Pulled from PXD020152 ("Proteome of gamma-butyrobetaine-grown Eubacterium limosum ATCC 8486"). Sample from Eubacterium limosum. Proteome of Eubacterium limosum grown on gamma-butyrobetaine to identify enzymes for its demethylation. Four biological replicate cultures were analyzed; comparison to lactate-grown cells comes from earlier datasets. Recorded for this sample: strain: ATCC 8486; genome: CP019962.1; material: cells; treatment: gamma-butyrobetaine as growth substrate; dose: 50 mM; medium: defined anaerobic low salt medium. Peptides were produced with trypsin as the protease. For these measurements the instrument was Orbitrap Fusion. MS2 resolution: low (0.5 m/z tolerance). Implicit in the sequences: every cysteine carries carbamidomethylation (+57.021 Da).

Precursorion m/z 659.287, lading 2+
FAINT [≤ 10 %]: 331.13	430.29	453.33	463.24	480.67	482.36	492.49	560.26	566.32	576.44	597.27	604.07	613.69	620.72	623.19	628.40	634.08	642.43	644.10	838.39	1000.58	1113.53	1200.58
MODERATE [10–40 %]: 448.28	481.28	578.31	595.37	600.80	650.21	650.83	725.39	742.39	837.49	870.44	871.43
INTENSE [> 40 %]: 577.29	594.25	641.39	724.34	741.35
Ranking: {"MDAYIFEDQSV": 0.99}
Intensity explained: 82%
Cleavages seen: 7 of 10
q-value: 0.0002
Observed mass: 1316.559 Da
Stretches of unproven order: M1-A3, D8-Q9
Fragment matches:
ion	m/z
y4-H2O	430.29
y4	448.28
a4	453.33
b4-H2O	463.24
b4	481.28
b4 isotope	482.36
y5-NH3	560.26
a5	566.32
b5-H2O	576.44
y5	577.29
y5 isotope	578.31
b5	594.25
b5 isotope	595.37
precursor-H2O²⁺	650.21
y6	724.34
y6 isotope	725.39
b6	741.35
b6 isotope	742.39
y7	837.49
y7 isotope	838.39
b7	870.44
b7 isotope	871.43
y8	1000.58
b9	1113.53
b10	1200.58